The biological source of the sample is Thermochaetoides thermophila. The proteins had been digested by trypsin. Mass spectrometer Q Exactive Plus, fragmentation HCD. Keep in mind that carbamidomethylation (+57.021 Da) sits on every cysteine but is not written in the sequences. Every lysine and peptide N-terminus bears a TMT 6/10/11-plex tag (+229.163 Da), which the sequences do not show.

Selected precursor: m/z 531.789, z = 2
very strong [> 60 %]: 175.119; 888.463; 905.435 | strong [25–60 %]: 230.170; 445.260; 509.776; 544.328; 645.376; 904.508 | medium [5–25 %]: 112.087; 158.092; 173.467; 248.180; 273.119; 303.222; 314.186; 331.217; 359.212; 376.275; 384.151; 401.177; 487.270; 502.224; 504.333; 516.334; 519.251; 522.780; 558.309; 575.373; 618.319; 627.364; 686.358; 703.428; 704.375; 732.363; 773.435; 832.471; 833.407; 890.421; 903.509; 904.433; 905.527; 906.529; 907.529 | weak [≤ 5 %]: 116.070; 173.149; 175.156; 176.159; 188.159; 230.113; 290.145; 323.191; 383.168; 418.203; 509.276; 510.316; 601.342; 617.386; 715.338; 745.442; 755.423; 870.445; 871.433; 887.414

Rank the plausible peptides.
#1 TNVTQDR - 99%

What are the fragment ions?
175.119: y1+ +R, 290.145: y2+ +D, 418.203: y3+ +Q, 519.251: y4+ +T, 618.319: y5+ +V, 732.363: y6+ +N, 331.217: b1+ +T, 445.260: b2+ +N, 544.328: b3+ +V, 645.376: b4+ +T, 773.435: b5+ +Q, 888.463: b6+ +D, 158.092: y1-NH3+, 273.119: y2-NH3+, 401.177: y3-NH3+, 502.224: y4-NH3+, 715.338: y6-NH3+, 627.364: b4-H2O+, 755.423: b5-H2O+, 870.445: b6-H2O+, 871.433: b6-NH3+, 303.222: a1+, 516.334: a3+, 745.442: a5+, 522.780: parent-H2O++, 230.113: int(TQ), 112.087: imm R-NH3, 230.170: cleaved tag

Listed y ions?
y1, y2, y3, y4, y5 and y6.

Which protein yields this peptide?
Phenol 2-monooxygenase-like protein (CTHT_0053520, G0SDZ2, Chaetomium thermophilum), residues 220 to 226.